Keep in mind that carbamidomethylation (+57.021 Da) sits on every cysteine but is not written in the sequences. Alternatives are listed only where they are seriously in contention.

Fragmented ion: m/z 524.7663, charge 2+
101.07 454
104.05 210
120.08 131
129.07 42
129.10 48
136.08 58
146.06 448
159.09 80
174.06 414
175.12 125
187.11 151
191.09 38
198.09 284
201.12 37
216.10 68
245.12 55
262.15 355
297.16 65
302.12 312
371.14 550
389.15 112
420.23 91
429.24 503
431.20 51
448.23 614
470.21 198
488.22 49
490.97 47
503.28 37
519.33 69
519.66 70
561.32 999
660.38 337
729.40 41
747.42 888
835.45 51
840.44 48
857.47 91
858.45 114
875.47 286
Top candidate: [Acetyl]-MQSVLWSR (prob. 0.99)
Mods: acetylation on the N-terminus | Precursor mass error: +0.9 ppm | Bonds covered: 7 of 7 | From protein: Mitochondrial fission regulator 1 (MTFR1, Q15390) | Species: Homo sapiens
Explained peaks: 175.12 [y1+] | 262.15 [y2+] | 448.23 [y3+] | 561.32 [y4+] | 660.38 [y5+] | 747.42 [y6+] | 875.47 [y7+] | 174.06 [b1+] | 302.12 [b2+] | 389.15 [b3+] | 488.22 [b4+] | 245.12 [y2-NH3+] | 431.20 [y3-NH3+] | 729.40 [y6-H2O+] | 857.47 [y7-H2O+] | 858.45 [y7-NH3+] | 429.24 [y7-H2O++] | 371.14 [b3-H2O+] | 470.21 [b4-H2O+] | 146.06 [a1+] | 187.11 [internal SV] | 198.09 [internal QS-H2O] | 216.10 [internal QS] | 101.07 [immonium Q] | 104.05 [immonium M] | 159.09 [immonium W]

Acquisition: Sample from Homo sapiens. Conditions of this sample: strain: K562; material: cytoplasmic fraction; extract: total protein; method: nanoLC-MS/MS Q Exactive Plus, data-dependent. The data were collected using HCD fragmentation.